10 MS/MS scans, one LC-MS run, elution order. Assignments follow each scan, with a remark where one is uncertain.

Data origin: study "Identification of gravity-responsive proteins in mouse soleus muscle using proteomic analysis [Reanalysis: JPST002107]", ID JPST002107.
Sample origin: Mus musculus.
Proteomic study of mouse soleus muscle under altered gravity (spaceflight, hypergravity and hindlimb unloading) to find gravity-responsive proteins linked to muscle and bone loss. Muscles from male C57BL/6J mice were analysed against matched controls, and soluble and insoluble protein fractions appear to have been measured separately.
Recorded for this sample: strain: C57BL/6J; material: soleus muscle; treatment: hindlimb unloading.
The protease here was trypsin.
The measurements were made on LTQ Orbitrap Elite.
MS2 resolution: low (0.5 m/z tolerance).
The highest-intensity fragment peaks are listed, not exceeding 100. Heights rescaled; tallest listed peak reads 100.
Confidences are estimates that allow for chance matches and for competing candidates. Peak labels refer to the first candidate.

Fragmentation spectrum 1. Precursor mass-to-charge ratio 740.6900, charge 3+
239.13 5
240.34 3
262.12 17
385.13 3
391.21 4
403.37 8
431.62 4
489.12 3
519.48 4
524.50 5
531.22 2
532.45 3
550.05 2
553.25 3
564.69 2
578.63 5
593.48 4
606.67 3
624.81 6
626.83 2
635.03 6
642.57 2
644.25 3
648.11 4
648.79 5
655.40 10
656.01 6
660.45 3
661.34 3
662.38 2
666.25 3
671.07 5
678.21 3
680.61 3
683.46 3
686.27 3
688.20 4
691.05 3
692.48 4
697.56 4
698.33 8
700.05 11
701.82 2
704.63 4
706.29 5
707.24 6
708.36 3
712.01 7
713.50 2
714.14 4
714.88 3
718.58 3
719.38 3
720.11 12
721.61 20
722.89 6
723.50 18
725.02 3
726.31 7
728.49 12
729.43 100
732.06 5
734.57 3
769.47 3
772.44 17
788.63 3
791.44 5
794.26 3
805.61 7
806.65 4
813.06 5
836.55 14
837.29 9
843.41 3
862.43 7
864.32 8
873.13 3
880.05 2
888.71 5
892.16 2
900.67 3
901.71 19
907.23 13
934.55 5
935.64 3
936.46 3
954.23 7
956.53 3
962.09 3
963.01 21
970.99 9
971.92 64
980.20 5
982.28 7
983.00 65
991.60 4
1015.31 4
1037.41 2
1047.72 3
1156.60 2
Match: no peptide assigned

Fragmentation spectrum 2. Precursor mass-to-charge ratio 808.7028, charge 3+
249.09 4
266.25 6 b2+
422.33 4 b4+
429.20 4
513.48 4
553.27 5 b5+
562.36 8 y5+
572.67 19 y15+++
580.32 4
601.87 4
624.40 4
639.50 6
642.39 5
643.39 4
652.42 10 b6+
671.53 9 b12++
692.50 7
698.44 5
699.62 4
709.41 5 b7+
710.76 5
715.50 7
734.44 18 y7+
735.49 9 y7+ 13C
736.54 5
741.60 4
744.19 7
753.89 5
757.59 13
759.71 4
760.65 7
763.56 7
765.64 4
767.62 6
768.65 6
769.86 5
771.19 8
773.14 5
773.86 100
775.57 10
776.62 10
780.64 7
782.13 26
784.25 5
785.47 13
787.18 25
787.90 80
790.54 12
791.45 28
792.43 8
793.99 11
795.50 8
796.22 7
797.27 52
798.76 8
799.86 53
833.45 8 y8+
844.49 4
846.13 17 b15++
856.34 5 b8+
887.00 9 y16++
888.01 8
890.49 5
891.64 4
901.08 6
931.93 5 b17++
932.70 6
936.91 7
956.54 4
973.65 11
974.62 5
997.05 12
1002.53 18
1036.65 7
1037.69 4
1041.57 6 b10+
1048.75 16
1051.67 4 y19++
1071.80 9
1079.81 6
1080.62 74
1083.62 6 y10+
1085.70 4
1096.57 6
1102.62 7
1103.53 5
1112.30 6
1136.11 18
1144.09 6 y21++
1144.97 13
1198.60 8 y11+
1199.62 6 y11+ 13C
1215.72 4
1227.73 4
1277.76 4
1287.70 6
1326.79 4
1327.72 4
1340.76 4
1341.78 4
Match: HQGVMVGM[+15.9949]GQK[+57.0215]DSYVGDEAQSK (0.60); alternatively HQGVMVGM[+15.9949]GQKD[+57.0215]SYVGDEAQSK (0.10); alternatively another sequence or form (0.30)

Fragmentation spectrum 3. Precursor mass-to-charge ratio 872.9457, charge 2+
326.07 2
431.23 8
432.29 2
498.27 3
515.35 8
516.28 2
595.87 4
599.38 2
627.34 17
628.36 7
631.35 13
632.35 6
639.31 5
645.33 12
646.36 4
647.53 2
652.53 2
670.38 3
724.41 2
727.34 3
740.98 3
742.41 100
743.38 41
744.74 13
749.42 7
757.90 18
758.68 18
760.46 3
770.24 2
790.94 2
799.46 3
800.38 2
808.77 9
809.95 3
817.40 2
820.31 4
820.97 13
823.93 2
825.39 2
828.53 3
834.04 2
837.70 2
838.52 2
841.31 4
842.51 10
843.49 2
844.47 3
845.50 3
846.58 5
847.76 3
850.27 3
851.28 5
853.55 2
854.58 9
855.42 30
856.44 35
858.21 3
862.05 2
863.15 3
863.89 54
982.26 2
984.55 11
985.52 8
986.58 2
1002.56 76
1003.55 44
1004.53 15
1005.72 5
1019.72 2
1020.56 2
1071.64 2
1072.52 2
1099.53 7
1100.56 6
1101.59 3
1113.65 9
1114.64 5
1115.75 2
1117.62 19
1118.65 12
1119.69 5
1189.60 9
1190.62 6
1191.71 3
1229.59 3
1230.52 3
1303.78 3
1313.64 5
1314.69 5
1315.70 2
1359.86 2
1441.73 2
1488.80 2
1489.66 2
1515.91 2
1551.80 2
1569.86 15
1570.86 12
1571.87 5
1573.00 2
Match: not identified

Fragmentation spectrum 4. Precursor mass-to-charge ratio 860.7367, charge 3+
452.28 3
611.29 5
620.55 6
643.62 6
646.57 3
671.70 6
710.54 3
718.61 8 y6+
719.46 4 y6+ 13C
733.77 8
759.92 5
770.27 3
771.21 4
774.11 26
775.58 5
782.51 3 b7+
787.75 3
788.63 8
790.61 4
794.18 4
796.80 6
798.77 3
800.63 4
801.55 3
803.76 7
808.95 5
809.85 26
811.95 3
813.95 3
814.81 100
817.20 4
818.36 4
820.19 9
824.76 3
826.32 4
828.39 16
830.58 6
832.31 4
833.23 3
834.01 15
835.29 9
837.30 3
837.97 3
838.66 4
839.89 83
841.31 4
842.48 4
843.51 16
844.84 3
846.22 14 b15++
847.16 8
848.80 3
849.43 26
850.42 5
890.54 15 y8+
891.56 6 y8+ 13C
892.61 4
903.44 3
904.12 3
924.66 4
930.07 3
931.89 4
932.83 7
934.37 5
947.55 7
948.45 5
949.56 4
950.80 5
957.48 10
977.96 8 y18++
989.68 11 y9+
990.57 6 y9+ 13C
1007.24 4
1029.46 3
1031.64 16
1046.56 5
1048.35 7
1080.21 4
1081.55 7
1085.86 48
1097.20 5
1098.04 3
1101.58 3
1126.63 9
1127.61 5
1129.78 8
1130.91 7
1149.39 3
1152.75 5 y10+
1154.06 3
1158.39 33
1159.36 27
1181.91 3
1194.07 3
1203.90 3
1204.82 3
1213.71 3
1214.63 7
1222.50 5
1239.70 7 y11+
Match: [+57.0215]-HQGVM[+15.9949]VGMGQKDSYVGDEAQSKR (0.40); alternatively H[+57.0215]QGVM[+15.9949]VGMGQKDSYVGDEAQSKR (0.20); alternatively another sequence or form (0.40)

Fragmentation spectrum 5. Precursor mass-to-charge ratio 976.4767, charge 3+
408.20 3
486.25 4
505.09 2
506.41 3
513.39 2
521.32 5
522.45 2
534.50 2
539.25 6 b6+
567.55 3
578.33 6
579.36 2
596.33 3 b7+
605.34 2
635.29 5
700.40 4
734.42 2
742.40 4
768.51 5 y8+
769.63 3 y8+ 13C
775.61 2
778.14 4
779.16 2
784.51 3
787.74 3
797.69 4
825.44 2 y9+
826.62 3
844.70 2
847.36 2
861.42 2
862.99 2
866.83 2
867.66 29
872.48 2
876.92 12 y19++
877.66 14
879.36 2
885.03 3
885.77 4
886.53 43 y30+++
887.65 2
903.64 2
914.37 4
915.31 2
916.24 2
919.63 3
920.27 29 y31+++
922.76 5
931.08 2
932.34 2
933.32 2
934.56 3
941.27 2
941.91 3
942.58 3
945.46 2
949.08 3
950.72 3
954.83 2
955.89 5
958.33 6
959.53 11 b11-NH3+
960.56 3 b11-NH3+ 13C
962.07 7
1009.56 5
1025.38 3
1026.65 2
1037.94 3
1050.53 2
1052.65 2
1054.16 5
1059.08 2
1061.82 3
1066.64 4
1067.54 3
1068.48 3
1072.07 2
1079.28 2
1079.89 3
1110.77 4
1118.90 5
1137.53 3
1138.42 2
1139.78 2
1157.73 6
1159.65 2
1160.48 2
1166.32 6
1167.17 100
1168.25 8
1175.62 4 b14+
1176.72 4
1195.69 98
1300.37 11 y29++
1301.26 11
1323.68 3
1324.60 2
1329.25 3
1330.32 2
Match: GLTGPIGP[+15.9949]P[+15.9949]GPAGAP[+15.9949]GDKGEAGP[+15.9949]SGPP[+15.9949]GPTGAR (0.15); alternatively GLTGPIGP[+15.9949]P[+15.9949]GP[+15.9949]AGAP[+15.9949]GDKGEAGPSGPP[+15.9949]GPTGAR (0.10); alternatively another sequence or form (0.75)

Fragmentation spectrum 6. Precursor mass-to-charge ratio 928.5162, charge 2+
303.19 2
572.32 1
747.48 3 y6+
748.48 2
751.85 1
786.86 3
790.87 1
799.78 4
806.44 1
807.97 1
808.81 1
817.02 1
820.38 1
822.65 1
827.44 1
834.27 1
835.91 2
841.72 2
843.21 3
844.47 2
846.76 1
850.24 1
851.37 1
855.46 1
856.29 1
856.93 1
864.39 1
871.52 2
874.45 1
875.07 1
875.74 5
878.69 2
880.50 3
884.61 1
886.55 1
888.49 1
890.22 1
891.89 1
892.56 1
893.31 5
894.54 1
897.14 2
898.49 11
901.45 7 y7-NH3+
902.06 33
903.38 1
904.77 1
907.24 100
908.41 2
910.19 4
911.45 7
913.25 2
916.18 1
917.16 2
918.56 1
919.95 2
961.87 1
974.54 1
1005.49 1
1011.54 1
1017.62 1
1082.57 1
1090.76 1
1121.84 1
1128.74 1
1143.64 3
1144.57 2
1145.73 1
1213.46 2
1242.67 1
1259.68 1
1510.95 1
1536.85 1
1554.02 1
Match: IQLELNQVK[+43.0058]SEIDRK (0.35); alternatively another sequence or form (0.65)

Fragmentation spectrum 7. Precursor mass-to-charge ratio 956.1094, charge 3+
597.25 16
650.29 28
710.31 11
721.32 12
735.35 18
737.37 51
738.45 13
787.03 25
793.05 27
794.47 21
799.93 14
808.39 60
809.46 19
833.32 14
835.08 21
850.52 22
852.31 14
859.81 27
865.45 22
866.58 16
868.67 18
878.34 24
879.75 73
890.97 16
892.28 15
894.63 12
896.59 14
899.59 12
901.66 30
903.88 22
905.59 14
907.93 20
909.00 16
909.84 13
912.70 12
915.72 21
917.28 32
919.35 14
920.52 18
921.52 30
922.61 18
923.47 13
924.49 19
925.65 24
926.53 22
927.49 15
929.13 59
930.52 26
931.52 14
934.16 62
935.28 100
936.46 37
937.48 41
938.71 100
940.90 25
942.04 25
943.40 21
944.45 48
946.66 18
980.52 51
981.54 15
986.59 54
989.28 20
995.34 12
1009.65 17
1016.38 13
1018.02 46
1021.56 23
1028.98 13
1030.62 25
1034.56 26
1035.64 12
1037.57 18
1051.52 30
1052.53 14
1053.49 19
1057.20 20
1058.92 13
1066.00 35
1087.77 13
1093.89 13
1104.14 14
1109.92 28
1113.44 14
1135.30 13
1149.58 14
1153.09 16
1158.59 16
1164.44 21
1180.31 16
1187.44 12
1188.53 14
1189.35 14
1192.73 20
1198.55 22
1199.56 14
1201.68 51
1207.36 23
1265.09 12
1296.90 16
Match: no confident match

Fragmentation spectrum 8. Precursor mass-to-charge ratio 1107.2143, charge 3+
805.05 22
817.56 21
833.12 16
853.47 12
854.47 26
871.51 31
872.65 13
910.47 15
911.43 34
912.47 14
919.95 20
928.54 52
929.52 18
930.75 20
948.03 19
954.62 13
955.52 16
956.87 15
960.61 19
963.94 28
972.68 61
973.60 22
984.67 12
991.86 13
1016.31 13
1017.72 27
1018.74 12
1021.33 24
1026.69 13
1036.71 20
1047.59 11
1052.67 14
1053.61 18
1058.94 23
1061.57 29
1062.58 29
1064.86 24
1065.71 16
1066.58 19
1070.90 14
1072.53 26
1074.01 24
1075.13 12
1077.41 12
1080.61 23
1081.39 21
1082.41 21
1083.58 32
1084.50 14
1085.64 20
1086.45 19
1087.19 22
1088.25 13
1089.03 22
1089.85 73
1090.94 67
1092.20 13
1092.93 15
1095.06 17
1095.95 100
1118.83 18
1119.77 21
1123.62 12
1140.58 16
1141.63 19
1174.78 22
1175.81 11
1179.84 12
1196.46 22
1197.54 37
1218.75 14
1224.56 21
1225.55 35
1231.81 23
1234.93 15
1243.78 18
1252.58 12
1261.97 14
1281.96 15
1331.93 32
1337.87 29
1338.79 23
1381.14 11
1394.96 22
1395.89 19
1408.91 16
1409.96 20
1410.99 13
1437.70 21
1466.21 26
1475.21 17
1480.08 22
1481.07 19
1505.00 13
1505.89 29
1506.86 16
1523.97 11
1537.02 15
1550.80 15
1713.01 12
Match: unknown

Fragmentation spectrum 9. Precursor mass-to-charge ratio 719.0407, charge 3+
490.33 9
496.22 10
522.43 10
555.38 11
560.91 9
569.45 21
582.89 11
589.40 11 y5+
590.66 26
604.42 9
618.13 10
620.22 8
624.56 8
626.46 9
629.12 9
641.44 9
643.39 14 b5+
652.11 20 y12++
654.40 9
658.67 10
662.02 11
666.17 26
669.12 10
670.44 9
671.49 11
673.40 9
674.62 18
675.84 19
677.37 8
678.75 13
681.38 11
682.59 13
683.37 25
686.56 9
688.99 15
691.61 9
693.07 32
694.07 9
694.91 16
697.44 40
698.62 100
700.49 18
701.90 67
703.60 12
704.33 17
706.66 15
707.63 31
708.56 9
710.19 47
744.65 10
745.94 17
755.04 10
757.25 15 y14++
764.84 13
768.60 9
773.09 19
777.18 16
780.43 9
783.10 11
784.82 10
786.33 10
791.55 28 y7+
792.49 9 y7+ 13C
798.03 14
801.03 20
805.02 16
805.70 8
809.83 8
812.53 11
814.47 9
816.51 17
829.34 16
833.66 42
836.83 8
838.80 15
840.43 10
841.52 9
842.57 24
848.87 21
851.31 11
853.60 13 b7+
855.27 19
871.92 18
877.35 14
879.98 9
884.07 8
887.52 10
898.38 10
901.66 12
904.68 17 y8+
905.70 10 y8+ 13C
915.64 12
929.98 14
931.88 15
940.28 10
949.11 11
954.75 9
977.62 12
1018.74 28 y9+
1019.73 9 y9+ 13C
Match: [+57.0215]-LNKDDPIGNINLAMEIAEK (0.40); alternatively LNK[+57.0215]DDPIGNINLAMEIAEK (0.15); alternatively LNKD[+57.0215]DPIGNINLAMEIAEK (0.05); alternatively another sequence or form (0.40)

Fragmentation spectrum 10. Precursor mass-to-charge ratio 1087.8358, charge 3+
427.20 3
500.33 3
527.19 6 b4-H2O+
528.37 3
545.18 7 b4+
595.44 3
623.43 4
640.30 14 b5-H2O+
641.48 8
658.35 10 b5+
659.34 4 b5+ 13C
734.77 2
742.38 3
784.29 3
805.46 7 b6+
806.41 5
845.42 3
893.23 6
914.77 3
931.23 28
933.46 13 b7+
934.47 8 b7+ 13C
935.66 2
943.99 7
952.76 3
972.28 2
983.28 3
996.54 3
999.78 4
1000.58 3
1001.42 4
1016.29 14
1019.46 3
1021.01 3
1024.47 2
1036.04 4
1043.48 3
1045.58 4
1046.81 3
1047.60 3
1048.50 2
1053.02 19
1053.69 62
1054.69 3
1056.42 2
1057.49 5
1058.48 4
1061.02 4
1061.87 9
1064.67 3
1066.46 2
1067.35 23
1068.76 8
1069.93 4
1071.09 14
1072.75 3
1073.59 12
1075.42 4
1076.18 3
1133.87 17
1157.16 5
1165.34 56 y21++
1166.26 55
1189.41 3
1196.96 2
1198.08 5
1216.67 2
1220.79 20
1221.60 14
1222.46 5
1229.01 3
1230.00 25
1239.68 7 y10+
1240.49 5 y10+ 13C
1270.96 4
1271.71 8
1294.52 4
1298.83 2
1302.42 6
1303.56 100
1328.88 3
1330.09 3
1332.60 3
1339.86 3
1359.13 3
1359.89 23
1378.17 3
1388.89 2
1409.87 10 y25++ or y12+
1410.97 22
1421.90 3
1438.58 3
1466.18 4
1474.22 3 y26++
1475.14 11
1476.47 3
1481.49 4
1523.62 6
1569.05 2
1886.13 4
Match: [+57.0215]-C[+57.0215]PETLFQPSFIGMESAGIHETTYNSIM[+15.9949]K (0.35); alternatively another sequence or form (0.65)